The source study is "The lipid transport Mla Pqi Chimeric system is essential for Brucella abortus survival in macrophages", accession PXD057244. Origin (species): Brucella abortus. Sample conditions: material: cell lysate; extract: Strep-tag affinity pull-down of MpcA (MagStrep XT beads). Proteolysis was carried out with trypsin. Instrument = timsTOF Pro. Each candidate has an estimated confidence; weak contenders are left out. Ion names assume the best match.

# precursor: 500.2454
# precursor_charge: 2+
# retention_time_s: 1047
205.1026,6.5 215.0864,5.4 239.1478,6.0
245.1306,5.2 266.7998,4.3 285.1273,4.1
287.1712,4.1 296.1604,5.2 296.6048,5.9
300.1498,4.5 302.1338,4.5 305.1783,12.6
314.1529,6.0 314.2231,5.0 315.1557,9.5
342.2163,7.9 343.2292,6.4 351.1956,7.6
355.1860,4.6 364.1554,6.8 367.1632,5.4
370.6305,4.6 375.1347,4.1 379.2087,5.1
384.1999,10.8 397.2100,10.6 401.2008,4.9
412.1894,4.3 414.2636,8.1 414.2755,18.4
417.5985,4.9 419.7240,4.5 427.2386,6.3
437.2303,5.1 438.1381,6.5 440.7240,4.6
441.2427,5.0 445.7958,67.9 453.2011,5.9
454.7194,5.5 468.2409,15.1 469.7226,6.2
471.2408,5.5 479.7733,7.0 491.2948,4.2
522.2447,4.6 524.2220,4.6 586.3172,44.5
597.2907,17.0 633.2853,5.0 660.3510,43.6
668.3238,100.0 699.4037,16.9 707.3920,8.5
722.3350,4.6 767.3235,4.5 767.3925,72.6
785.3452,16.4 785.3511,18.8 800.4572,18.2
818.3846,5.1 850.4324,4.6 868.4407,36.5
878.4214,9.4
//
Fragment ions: y3 +SAK (305.18) | y4 +Y (468.24) | y5 +E (597.29) | y6 +A (668.32) | y7 +V (767.39) | y7^2+ (384.20) | y8 +T (868.44) | y3-18 (287.17) | y8-18 (850.43) | b2-18 (215.09) | b3-18 (314.15) | a2 (205.10) | int. TVAE (401.20)
Best candidate: MTVAEYSAK (near certain, 99%)
PTMs: none; Chemical formula: C43H70N10O15S; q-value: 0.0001; From protein: Putative binding protein BruAb2_0484 (BruAb2_0484, Q578M8); Location: 30-38; Residues the ladder does not order: S7-K9